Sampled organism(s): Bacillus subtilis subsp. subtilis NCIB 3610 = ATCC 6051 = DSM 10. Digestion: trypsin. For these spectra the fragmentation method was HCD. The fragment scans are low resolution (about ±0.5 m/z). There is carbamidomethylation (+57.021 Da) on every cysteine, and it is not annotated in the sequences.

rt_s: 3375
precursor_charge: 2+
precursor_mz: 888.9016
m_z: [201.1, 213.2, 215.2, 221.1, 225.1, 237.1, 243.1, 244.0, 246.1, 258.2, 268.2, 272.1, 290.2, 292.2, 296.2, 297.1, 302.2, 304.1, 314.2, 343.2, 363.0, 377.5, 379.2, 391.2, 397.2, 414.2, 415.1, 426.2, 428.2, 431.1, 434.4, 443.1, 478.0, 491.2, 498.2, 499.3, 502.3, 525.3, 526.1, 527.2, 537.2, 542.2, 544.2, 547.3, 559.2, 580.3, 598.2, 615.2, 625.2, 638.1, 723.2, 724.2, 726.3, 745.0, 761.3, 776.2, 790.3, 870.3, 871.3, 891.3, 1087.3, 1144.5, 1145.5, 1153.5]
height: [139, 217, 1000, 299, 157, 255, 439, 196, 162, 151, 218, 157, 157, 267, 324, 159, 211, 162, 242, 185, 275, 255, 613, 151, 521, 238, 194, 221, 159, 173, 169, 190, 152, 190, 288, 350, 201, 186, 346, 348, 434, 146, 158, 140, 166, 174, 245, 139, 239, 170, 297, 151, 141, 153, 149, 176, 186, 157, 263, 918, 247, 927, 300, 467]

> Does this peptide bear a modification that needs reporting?
No reportable modification.

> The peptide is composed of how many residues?
A total of 15 residues.

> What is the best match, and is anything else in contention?
EIATFAGGCFWCMVK
Posterior probability: 0.99

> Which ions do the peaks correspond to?
215.2,a2
225.1,b2-H2O
243.1,b2
246.1,y2
296.2,b3-H2O
314.2,b3
397.2,b4-H2O
537.2,y4
544.2,b5-H2O or y8(2+)
615.2,b6-H2O
723.2,y5
724.2,y5 M+1
870.3,y6
1087.3,y8
1144.5,y9
1145.5,y9 M+1